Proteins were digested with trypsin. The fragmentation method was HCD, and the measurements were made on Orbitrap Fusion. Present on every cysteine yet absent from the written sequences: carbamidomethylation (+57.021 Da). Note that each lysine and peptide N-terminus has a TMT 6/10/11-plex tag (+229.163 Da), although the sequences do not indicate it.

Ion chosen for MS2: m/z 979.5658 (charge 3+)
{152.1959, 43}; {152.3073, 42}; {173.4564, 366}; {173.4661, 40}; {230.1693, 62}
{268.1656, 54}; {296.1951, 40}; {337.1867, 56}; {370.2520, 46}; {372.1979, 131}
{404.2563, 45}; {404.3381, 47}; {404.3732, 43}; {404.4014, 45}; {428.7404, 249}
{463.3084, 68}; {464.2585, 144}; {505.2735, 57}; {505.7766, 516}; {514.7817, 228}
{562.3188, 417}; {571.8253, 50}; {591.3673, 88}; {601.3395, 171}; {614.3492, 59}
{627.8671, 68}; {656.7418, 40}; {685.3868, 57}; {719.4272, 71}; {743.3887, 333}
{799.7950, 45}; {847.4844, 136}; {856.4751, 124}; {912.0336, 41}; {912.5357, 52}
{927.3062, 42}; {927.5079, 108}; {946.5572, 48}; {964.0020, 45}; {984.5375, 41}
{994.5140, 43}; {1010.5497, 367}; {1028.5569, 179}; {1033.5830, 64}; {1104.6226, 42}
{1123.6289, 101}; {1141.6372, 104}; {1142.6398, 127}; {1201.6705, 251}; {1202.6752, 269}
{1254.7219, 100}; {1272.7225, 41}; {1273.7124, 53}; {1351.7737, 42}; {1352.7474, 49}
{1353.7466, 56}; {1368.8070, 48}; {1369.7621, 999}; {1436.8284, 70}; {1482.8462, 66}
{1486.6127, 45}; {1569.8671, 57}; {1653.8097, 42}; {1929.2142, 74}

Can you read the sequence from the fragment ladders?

The precursor m/z of 979.5658 at charge 3+ translates to a neutral mass of 2935.676 Da.

y ladder from the C-terminus, baseline water + proton = 19.018:
y2 463.3084: +444.2906 = a gap, perhaps K(+229.16) + S
y3 591.3673: +128.0589 = Q
y4 719.4272: +128.0599 = Q
y5 847.4844: +128.0572 = Q
y6 946.5572: +99.0728 = V
y7 1033.5830: +87.0258 = S
y8 1104.6226: +71.0396 = A
y9 1201.6705: +97.0479 = P
y10 1272.7225: +71.0520 = A
y11 1369.7621: +97.0396 = P
y12 1482.8462: +113.0841 = L/I
y13 1569.8671: +87.0209 = S
From the last y ion up to MH+: 1366.82 = a stretch of undetermined residues

b ions: N-terminus first, starting mass one proton (1.007):
b 614.3492: +613.3419 = a stretch of undetermined residues
b 743.3887: +129.0395 = E
b 856.4751: +113.0864 = L/I
b 927.5079: +71.0328 = A
b 1028.5569: +101.0490 = T
b 1141.6372: +113.0803 = L/I
b 1254.7219: +113.0847 = L/I

Across the two ladders, b 1254.7219 to the complement of y 1569.8671: 113.10 = L/I

So far the sequence reads {613.3419}ELATLLLSLPAPASVQQQ{444.2906}, with masses in place of the unread parts. I and L are not distinguished.

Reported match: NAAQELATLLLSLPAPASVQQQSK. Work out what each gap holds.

613.3419 = (tmt)-NAAQ (calculated 613.339)
444.2906 = SK(tmt) (calculated 444.290)
Whole peptide: calculated 2935.675 Da, measured 2935.676.

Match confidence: 99%
Peak assignments: 230.1693 = whole tag, 337.1867 = int PAPA, 463.3084 = y2+, 591.3673 = y3+, 601.3395 = y9++, 614.3492 = b4+, 685.3868 = y11++, 719.4272 = y4+, 743.3887 = b5+, 847.4844 = y5+, 856.4751 = b6+, 927.5079 = b7+, 946.5572 = y6+, 1010.5497 = b8-H2O+, 1028.5569 = b8+, 1033.5830 = y7+, 1104.6226 = y8+, 1123.6289 = b9-H2O+, 1141.6372 = b9+, 1142.6398 = b9+ isotope, 1201.6705 = y9+, 1202.6752 = y9+ isotope, 1254.7219 = b10+, 1272.7225 = y10+, 1352.7474 = y11-NH3+, 1353.7466 = y11-NH3+ isotope, 1369.7621 = y11+, 1436.8284 = b12-H2O+, 1482.8462 = y12+, 1569.8671 = y13+